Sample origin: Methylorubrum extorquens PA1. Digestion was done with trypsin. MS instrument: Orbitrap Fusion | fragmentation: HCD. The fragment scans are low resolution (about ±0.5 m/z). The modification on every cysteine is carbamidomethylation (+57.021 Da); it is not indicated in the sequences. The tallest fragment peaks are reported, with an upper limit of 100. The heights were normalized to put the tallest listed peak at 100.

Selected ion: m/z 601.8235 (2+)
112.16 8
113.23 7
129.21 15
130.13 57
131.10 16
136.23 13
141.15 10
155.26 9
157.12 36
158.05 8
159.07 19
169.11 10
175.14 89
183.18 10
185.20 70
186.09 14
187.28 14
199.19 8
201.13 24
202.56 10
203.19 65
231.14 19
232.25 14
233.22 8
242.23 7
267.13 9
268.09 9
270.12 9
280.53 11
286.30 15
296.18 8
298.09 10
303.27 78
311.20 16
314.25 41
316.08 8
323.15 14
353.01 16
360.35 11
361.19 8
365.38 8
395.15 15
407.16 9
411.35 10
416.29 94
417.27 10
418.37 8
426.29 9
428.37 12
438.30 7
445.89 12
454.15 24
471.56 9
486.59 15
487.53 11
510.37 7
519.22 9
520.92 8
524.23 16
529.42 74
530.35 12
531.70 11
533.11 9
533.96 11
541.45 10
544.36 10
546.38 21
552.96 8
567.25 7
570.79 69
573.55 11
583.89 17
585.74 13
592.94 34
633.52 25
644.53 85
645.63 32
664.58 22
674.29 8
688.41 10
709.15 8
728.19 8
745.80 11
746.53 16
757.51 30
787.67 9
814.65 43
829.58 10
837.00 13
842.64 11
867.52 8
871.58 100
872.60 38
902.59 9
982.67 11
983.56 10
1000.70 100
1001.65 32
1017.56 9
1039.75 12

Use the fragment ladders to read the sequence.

The neutral mass calculated from the precursor m/z 601.8235 and charge 2+ is 1201.632 Da.

y ladder, starting at 19.018 for water plus a proton, read from the C-terminus:
y2 232.25: +213.23 = a gap that could be G + R, or N + V
y3 303.27: +71.02 = A
y4 416.29: +113.02 = L/I
y5 529.42: +113.13 = L/I
y6 644.53: +115.11 = D
y7 757.51: +112.98 = L/I
y8 814.65: +57.14 = G
y9 871.58: +56.93 = G
y10 1000.70: +129.12 = E
Interval from the last y ion to the full peptide (MH+): 201.94 = a gap that could be A + M, or D + S, or T + T

Series: b; read from: N-terminus; start: a proton (1.007):
b2 203.19: +202.18 = a gap that could be A + M, or D + S, or T + T
b? 674.29: +471.10 = residues left unassigned

What the steps support is (202.18 Da)EGGLDLLA(213.23 Da); they leave the rest open. I and L are not distinguished.

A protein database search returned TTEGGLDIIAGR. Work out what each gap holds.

TT accounts for the 202.18 gap (calc. 202.095).
GR accounts for the 213.23 gap (calc. 213.123).
Peptide mass: 1201.630 Da (calculated).

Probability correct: 99%
Ions assigned:
232.25	y2 +GR
303.27	y3 +A
416.29	y4 +I
529.42	y5 +I
644.53	y6 +D
757.51	y7 +L
814.65	y8 +G
871.58	y9 +G
1000.70	y10 +E
203.19	b2 +TT
674.29	b7
157.12	y1-H2O
185.20	b2-H2O
314.25	b3-H2O
175.14	a2 or y1
592.94	parent-H2O(2+)
417.27	y4+i
530.35	y5+i
645.63	y6+i
872.60	y9+i
1001.65	y10+i